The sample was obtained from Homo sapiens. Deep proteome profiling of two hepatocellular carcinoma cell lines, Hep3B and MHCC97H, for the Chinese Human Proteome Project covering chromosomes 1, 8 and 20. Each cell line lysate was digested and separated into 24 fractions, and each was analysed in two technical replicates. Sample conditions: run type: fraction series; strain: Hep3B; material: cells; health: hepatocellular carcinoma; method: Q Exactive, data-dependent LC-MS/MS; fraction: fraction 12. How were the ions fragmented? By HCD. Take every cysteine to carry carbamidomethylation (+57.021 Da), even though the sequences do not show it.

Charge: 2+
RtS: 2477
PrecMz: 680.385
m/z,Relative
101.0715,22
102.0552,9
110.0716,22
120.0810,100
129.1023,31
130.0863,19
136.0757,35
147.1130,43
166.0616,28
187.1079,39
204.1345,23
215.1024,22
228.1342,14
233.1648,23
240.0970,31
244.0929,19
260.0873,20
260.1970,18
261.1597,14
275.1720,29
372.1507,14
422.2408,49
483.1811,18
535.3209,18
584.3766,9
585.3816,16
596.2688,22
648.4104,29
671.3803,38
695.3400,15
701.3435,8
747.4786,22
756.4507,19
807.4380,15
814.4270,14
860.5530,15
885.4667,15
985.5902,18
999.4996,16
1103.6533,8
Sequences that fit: {"QQDQLVLIFAGK": "99%"}
Modified residues: none
Elemental formula: C62H102N16O18
Taxon: Homo sapiens
Neutral mass: 1358.755 Da
Order not shown by the fragments: Q4-L5
What each peak is: 147.1130 -> y(1); 204.1345 -> y(2); 275.1720 -> y(3); 422.2408 -> y(4); 535.3209 -> y(5); 648.4104 -> y(6); 747.4786 -> y(7); 1103.6533 -> y(10); 372.1507 -> b(3); 129.1023 -> y(1)-H2O; 130.0863 -> y(1)-NH3; 187.1079 -> y(2)-NH3; 240.0970 -> b(2)-NH3; 483.1811 -> b(4)-NH3; 596.2688 -> b(5)-NH3; 695.3400 -> b(6)-NH3; 807.4380 -> b(7)-H2O; 101.0715 -> a(1); 671.3803 -> precursor-H2O++; 233.1648 -> int IF-CO; 244.0929 -> int QD; 261.1597 -> int IF; 120.0810 -> imm F